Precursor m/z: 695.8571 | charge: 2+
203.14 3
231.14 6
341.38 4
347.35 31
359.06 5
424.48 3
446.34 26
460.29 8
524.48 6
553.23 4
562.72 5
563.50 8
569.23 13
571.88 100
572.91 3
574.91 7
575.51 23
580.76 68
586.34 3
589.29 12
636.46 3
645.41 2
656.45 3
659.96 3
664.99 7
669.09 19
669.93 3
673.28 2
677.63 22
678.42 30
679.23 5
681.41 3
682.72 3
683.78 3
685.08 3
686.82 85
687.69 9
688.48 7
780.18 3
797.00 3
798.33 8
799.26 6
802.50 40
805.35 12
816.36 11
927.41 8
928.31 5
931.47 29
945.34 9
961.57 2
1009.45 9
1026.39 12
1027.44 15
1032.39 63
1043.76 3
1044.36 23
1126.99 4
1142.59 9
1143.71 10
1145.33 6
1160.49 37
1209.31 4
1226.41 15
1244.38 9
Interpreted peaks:
m/z 203.14: a2
m/z 231.14: b2
m/z 347.35: y3
m/z 359.06: b3
m/z 446.34: y4
m/z 460.29: b4
m/z 575.51: y5
m/z 580.76: y10^2
m/z 589.29: b5
m/z 645.41: y11^2
m/z 686.82: precursor-H2O^2
m/z 798.33: b7-H2O
m/z 802.50: y7
m/z 816.36: b7
m/z 927.41: b8-H2O
m/z 931.47: y8
m/z 945.34: b8
m/z 1026.39: b9-H2O
m/z 1027.44: b9-NH3
m/z 1032.39: y9
m/z 1044.36: b9
m/z 1142.59: y10-H2O
m/z 1143.71: y10-NH3
m/z 1145.33: b10
m/z 1160.49: y10
m/z 1226.41: b11-H2O
m/z 1244.38: b11
Call: TEQTENLEVTVK
Est. probability: 0.99
Mods: none; Calculated monoisotopic mass: 1389.6987 Da; Mass error: +0.7 ppm; Explained intensity: 63%; Bonds covered: 10 of 11; Protein's organism: Acetobacterium wieringae; Neutral mass: 1389.700 Da; Residues whose order the peaks leave open: N6-L7

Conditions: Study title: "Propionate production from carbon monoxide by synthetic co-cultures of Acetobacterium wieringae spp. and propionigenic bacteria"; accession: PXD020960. The study's record names Acetobacterium wieringae and Anaerotignum neopropionicum DSM 3847. Recorded for this sample: strain: Acetobacterium wieringae strain JM + Anaerotignum neopropionicum DSM 3847; material: cell pellet; treatment: carbon monoxide with 20 mM acetate; medium: basal medium with 1 mM formate, 0.1 g/L yeast extract, 20 mM acetate, CO/N2/CO2 (50:30:20) headspace; time: day 15; extract: SDS lysate, in-gel trypsin digest; fraction: gel slice 2. Digestion was done with trypsin. Instrument and fragmentation method: LTQ Orbitrap, CID. Fragment tolerance: 0.5 m/z.